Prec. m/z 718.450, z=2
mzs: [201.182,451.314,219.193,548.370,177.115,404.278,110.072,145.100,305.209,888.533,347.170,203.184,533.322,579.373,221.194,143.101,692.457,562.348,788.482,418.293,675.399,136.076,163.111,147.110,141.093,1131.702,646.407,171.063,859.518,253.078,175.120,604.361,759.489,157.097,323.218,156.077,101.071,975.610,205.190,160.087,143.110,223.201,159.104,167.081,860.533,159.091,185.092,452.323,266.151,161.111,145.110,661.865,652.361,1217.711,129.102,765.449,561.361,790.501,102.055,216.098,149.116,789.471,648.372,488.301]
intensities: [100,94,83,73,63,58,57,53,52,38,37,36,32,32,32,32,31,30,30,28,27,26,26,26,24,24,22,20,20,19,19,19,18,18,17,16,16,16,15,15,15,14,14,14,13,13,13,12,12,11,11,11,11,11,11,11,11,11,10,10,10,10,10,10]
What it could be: {"(+304.21)-VELLEPK(+304.21)": 0.98}
Theoretical neutral mass: 1434.8907 Da | Explained intensity: 22% | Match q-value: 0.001 | Protein: Uncharacterized protein (C7M84_007782, A0A3R7PQB2) | Protein positions: 52-58 | Organism: Penaeus vannamei | Observed mass: 1434.885 Da | Residues whose order the peaks leave open: none
Assigned peaks: 451.314 [y1], 548.370 [y2], 404.278 [b1], 888.533 [b5], 533.322 [b2], 646.407 [b3], 759.489 [b4], 860.533 [a5], 790.501 [y4], 102.055 [immonium E]
Probably co-isolated: (+304.21)-IGEALAQQESQIQK(+304.21) (3+), giving 579.373 [y2], 604.361 [b3], 675.399 [b4], 692.457 [y3], 788.482 [b5], 859.518 [b6]

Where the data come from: The sample was sourced from Penaeus vannamei. Sample conditions: material: hepatopancreas; treatment: white spot syndrome virus infection; time: 12 h post infection. Digestion of the proteins employed trypsin. Acquisition was done on Q Exactive HF.